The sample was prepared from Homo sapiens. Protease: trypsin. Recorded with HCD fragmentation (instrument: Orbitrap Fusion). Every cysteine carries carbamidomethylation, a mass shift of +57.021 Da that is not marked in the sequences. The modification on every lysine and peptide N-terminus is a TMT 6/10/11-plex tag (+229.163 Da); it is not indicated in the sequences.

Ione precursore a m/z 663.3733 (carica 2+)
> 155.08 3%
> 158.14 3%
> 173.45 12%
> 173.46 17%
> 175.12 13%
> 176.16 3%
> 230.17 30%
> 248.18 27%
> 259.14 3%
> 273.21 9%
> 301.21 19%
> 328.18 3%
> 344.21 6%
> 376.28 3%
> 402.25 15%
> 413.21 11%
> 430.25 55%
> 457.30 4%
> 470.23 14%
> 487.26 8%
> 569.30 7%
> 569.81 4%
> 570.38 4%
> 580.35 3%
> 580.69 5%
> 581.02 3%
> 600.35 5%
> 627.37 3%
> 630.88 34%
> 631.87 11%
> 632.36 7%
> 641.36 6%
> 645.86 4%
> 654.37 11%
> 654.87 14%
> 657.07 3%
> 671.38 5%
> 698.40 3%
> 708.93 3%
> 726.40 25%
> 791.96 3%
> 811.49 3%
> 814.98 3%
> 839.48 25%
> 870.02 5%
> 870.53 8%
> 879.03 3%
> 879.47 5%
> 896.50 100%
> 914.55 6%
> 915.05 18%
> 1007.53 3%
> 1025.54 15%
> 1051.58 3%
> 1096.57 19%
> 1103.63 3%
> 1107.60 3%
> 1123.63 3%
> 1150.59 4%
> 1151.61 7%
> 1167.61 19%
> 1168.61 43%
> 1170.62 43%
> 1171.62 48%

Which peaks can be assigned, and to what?
b(7) = 896.50 | b(2) = 430.25 | intact tag = 230.17 | b(5) = 726.40 | b(6) = 839.48 | b(1) = 301.21 | a(2) = 402.25 | y(10) = 1025.54 | y(5)-NH3 = 470.23 | parent-H2O++ 13C = 654.87 | y(1) = 175.12 | parent-H2O++ = 654.37 | y(4)-NH3 = 413.21 | a(1) = 273.21 | y(5) = 487.26 | b(7)-NH3 = 879.47 | y(6) = 600.35 | y(7) = 671.38 | a(5) = 698.40 | a(6) = 811.49 | y(10)-H2O = 1007.53 | y(2)-NH3 = 259.14 | internal GP = 155.08

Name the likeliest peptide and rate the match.
AEPQALGPGTR - near certain

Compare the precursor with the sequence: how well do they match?
Referenced to the computed m/z of 663.3724, the error is +1.4 ppm.

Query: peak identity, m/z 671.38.
mz=671.38; ion=y(7); description=the last 7 residues (ALGPGTR), charge 1+